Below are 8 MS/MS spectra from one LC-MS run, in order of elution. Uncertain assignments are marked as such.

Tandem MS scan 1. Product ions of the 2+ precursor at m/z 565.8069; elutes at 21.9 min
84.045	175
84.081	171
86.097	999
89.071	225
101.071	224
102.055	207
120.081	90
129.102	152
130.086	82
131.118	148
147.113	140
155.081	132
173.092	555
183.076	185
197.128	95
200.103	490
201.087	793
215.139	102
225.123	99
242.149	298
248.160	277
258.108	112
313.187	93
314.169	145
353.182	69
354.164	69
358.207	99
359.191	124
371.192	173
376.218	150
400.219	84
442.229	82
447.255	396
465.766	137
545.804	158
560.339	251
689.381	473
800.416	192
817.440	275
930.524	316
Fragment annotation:
* 147.113 = y1
* 248.160 = y2
* 376.218 = y3
* 447.255 = y4
* 560.339 = y5
* 689.381 = y6
* 817.440 = y7
* 930.524 = y8
* 465.766 = y8^2+
* 201.087 = b2
* 314.169 = b3
* 442.229 = b4
* 129.102 = y1-H2O
* 130.086 = y1-NH3
* 358.207 = y3-H2O
* 359.191 = y3-NH3
* 800.416 = y7-NH3
* 400.219 = y7-H2O^2+
* 183.076 = b2-H2O
* 173.092 = a2
* 200.103 = int. AQ
* 242.149 = int. LQ
* 258.108 = int. QE
* 313.187 = int. IAQ
* 371.192 = int. Q(+0.98)LQ
* 84.045 = immonium E-H2O
* 84.081 = immonium K-NH3
* 86.097 = immonium L/I
* 101.071 = immonium Q
* 102.055 = immonium E
Candidate: AQ(+0.98)LQEIAQTK
Assignment confidence: very high, 98%
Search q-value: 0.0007

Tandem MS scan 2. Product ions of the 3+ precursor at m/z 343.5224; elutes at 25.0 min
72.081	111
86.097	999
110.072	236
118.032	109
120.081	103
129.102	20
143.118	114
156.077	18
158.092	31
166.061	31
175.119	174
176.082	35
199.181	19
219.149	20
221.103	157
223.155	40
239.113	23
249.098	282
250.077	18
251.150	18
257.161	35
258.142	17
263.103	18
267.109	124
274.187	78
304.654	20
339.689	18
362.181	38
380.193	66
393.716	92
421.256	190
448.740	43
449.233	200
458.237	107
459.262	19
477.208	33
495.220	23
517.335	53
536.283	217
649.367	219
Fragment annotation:
* 175.119 = y1
* 274.187 = y2
* 421.256 = y3
* 536.283 = y4
* 649.367 = y5
* 393.716 = y6^2+
* 458.237 = y7^2+
* 380.193 = b3
* 304.654 = b5^2+
* 158.092 = y1-NH3
* 257.161 = y2-NH3
* 449.233 = y7-H2O^2+
* 362.181 = b3-H2O
* 223.155 = int. HI-CO
* 239.113 = int. Q(+0.98)H-CO
* 251.150 = int. HI
* 263.103 = int. DF
* 267.109 = int. Q(+0.98)H
* 495.220 = int. Q(+0.98)HID
* 72.081 = immonium V
* 86.097 = immonium L/I
* 110.072 = immonium H
* 120.081 = immonium F
Candidate: LQ(+0.98)HIDFVR
Assignment confidence: very high, 99%
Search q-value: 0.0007

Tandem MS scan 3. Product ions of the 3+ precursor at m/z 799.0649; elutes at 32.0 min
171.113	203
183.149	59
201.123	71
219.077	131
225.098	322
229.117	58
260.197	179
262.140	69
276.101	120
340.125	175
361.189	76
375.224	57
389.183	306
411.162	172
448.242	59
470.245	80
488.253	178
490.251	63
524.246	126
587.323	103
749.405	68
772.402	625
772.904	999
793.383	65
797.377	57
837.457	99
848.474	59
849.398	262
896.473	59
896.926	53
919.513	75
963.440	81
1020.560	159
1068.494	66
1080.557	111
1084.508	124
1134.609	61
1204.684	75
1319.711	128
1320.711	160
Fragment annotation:
* 260.197 = y2
* 375.224 = y3
* 490.251 = y4
* 963.440 = y18^2+
* 1084.508 = y20^2+
* 896.926 = b17^2+
* 1068.494 = b20^2+
* 793.383 = prec-NH3^3+
Candidate: KVLESAIANAEH(+57.02)NDGADIDDLK
Assignment confidence: very low, 20%
Not ruled out: KVLESAIANAE(+57.02)HNDGADIDDLK (very low, 5%); KVLESAIANAEHNDGAD(+57.02)IDDLK (very low, 5%); KVLESAIANAEHND(+57.02)GADIDDLK (very low, 5%)

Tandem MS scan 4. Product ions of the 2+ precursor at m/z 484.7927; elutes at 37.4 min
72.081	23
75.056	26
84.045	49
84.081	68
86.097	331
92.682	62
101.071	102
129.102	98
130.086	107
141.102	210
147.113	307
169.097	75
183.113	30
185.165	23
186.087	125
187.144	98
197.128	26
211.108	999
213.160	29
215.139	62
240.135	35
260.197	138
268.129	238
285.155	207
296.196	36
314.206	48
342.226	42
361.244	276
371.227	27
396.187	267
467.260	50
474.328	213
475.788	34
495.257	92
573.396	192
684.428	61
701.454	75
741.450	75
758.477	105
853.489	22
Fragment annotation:
* 147.113 = y1
* 260.197 = y2
* 361.244 = y3
* 474.328 = y4
* 573.396 = y5
* 701.454 = y6
* 758.477 = y7
* 211.108 = b2
* 268.129 = b3
* 396.187 = b4
* 495.257 = b5
* 129.102 = y1-H2O
* 130.086 = y1-NH3
* 684.428 = y6-NH3
* 342.226 = y6-H2O^2+
* 741.450 = y7-NH3
* 371.227 = y7-NH3^2+
* 183.113 = a2
* 240.135 = a3
* 467.260 = a5
* 475.788 = prec-H2O^2+
* 185.165 = int. VI-CO
* 186.087 = int. GQ
* 187.144 = int. IT-CO
* 197.128 = int. IT-H2O
* 213.160 = int. VI
* 215.139 = int. IT
* 285.155 = int. GQV
* 296.196 = int. VIT-H2O
* 314.206 = int. VIT
* 72.081 = immonium V
* 84.045 = immonium Q-NH3
* 84.081 = immonium K-NH3
* 86.097 = immonium L/I
* 101.071 = immonium Q
Candidate: IN(-17.03)GQVITIK
Assignment confidence: moderate, 75%

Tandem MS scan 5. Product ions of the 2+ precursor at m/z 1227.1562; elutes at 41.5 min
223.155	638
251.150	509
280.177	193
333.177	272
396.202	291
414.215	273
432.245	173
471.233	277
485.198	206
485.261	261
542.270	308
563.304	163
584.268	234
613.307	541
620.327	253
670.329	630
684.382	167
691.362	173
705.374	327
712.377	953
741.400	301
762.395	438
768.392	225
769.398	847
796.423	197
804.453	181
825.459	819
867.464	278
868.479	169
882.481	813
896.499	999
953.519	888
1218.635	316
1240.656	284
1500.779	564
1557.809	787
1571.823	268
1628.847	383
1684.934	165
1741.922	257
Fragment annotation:
* 333.177 = y2
* 432.245 = y3
* 620.327 = y5
* 691.362 = y6
* 762.395 = y7
* 1557.809 = y15
* 1628.847 = y16
* 1741.922 = y17
* 251.150 = b2
* 414.215 = b3
* 613.307 = b5
* 712.377 = b6
* 825.459 = b7
* 896.499 = b8
* 396.202 = b3-H2O
* 223.155 = a2
* 684.382 = a6
* 1218.635 = prec-NH3^2+
* 485.198 = int. PNGSE
* 584.268 = int. PNGSEV
Candidate: HIYAQVIAPNGSEVLVAASTVE(+57.02)K
Assignment confidence: moderate, 70%

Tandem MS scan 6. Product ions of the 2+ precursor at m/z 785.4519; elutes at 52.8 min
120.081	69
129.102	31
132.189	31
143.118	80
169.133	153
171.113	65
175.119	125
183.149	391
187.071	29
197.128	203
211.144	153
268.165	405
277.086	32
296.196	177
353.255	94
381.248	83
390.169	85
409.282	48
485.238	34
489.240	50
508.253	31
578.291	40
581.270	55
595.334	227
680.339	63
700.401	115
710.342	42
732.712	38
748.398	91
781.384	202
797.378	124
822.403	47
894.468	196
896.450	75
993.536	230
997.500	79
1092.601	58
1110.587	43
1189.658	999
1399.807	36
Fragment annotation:
* 175.119 = y1
* 581.270 = y4
* 680.339 = y5
* 781.384 = y6
* 894.468 = y7
* 993.536 = y8
* 1092.601 = y9
* 1189.658 = y10
* 595.334 = y10^2+
* 700.401 = y12^2+
* 171.113 = b2
* 268.165 = b3
* 381.248 = b4
* 143.118 = a2
* 353.255 = a4
* 169.133 = int. PV-CO
* 183.149 = int. LP-CO
* 197.128 = int. PV
* 211.144 = int. LP
* 296.196 = int. PVV
* 409.282 = int. IPVV
Candidate: GLPIPVVITVYAD(+57.02)R
Assignment confidence: moderate, 70%

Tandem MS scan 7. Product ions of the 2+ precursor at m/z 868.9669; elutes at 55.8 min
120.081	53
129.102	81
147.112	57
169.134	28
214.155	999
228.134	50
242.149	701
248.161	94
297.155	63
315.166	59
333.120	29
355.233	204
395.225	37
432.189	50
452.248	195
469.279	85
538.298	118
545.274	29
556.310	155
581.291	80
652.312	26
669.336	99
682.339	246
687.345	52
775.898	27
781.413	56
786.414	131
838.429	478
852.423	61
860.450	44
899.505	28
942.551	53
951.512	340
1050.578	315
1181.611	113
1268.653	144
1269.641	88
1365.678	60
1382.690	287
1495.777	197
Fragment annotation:
* 147.112 = y1
* 248.161 = y2
* 395.225 = y3
* 452.248 = y4
* 581.291 = y5
* 682.339 = y6
* 781.413 = y7
* 838.429 = y8
* 951.512 = y9
* 1050.578 = y10
* 1181.611 = y11
* 1268.653 = y12
* 1382.690 = y13
* 1495.777 = y14
* 242.149 = b2
* 355.233 = b3
* 469.279 = b4
* 556.310 = b5
* 687.345 = b6
* 786.414 = b7
* 899.505 = b8
* 129.102 = y1-H2O
* 1365.678 = y13-NH3
* 538.298 = b5-H2O
* 669.336 = b6-H2O
* 214.155 = a2
* 860.450 = prec-NH3^2+
* 228.134 = int. LN
* 297.155 = int. LNS-H2O
* 315.166 = int. LNS
* 333.120 = int. NSM
* 432.189 = int. NSMV
* 120.081 = immonium F
Candidate: (+57.02)-ALLNSMVIGVTEGFTK
Assignment confidence: moderate, 70%

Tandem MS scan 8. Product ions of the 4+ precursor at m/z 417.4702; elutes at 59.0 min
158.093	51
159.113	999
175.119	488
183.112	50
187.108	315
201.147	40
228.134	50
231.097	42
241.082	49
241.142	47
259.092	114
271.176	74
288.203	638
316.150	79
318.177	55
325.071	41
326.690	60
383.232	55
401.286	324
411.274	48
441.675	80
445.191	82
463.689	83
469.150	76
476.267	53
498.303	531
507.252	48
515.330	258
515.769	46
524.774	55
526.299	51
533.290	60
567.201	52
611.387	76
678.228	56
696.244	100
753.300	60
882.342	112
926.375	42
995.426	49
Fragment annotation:
* 175.119 = y1
* 288.203 = y2
* 401.286 = y3
* 201.147 = y3^2+
* 515.330 = y4
* 187.108 = b2
* 316.150 = b3
* 445.191 = b4
* 926.375 = b8
* 158.093 = y1-NH3
* 271.176 = y2-NH3
* 498.303 = y4-NH3
* 611.387 = y5-NH3
* 159.113 = a2
* 228.134 = int. LN
* 231.097 = int. EE-CO
* 241.082 = int. EE-H2O
* 259.092 = int. EE
Candidate: SVEELNTELLNLLR and an aluminium ion in place of three protons (+23.958 Da), position not fixed by the fragments
Assignment confidence: high, 90%

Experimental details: Experimental condition: method: data-dependent acquisition. Proteolysis was carried out with trypsin. How were the ions fragmented? By HCD.